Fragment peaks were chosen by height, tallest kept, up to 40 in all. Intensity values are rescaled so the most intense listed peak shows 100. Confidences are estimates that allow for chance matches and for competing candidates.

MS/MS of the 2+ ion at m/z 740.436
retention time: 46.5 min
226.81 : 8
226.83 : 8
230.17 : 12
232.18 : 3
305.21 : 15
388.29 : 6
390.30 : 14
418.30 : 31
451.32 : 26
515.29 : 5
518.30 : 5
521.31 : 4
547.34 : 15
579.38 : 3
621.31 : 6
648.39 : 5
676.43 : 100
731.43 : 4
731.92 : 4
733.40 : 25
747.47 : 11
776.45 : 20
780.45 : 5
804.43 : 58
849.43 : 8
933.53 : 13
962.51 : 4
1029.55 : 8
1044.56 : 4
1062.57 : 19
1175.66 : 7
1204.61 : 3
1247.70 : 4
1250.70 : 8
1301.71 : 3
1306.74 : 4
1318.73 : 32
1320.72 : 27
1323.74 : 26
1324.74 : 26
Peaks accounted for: 451.32: y1 +K[TMTpro] | 579.38: y2 +Q | 676.43: y3 +P | 747.47: y4 +A | 933.53: y6 +EG | 1062.57: y7 +E | 418.30: b1 +[TMTpro]-I | 547.34: b2 +E | 733.40: b4 +EG | 804.43: b5 +A | 1029.55: b7 +PQ | 1044.56: y7-H2O | 390.30: a1 | 648.39: a3 | 776.45: a5 | 731.43: precursor-H2O++ | 731.92: precursor-NH3++ | 305.21: intact tag
Assignment: [TMTpro]-IEEGAPQK[TMTpro]
Chance of being right: 99%
Molecular formula: C53[13C]14H112N12[15N]4O20
Matched intensity: 64%
Bonds covered: 6 of 7
Source protein: Branched-chain amino acid transport system (livG, Q6MHZ6)
Location: 245-252
Species: Bdellovibrio bacteriovorus
Neutral mass: 1478.857 Da
Stretches of unproven order: E3-G4
Likely also present: [TMTpro]-NSDLDINQHVNNTK[TMTpro], 3+, precursor 740.73. Ions: 621.31: b3 | 780.45: y4 | 849.43: b5 | 962.51: b6 | 1204.61: b8

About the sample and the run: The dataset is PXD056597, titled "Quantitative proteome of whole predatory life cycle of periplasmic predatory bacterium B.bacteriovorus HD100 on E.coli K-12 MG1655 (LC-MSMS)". In terms of species, the sample is from Bdellovibrio bacteriovorus HD100. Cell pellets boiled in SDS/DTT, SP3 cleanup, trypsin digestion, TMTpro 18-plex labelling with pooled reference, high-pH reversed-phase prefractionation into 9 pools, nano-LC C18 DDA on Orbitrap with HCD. Sample details: strain: HD100 and K-12 MG1655; material: cell pellet; genotype: wild type; medium: Ca/HEPES buffer. The proteins underwent trypsin digestion. Instrument = Orbitrap Fusion Lumos.